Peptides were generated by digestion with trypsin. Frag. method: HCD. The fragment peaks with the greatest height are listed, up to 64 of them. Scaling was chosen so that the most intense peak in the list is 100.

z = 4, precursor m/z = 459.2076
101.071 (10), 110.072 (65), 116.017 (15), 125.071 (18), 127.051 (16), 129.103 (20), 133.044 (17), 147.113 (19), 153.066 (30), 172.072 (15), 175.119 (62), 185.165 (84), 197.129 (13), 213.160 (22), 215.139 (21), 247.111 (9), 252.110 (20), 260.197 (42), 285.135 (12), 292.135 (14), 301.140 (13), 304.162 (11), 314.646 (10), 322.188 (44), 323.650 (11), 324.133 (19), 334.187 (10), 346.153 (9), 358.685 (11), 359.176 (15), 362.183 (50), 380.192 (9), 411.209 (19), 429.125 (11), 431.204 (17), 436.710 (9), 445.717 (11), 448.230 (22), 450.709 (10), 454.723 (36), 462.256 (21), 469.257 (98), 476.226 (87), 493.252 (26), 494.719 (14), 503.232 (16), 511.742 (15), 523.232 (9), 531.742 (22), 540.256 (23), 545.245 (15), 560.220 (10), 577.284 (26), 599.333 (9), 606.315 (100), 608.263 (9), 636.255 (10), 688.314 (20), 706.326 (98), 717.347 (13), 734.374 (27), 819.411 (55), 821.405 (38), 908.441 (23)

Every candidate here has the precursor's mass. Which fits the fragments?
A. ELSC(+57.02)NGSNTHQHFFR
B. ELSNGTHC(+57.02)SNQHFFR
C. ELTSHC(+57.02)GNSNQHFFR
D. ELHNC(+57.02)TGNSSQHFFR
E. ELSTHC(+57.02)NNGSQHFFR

D fits best.

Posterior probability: 0.99
Assignments: y1 at 175.119 | y2 at 322.188 | y3 at 469.257 | y4 at 606.315 | y5 at 734.374 | y6 at 821.405 | y6(2+) at 411.209 | y7 at 908.441 | y7(2+) at 454.723 | y8(2+) at 511.742 | y9(2+) at 540.256 | b3 at 380.192 | y5-17 at 717.347 | y5-17(2+) at 359.176 | y7-18(2+) at 445.717 | y8-17(2+) at 503.232 | y9-17(2+) at 531.742 | b3-18 at 362.183 | b4-18 at 476.226 | b5-18 at 636.255 | a2 at 215.139 | int. GN at 172.072 | int. HN at 252.110 | int. HF at 285.135 | immonium Q at 101.071 | immonium H at 110.072 | immonium C(cam) at 133.044
Probably mixed in: VLEDSDLK, 2+, precursor 459.74. Ions: y1 at 147.113 | b2 at 213.160 | y2 at 260.197 | y4 at 462.256 | y5 at 577.284 | y6 at 706.326 | y7 at 819.411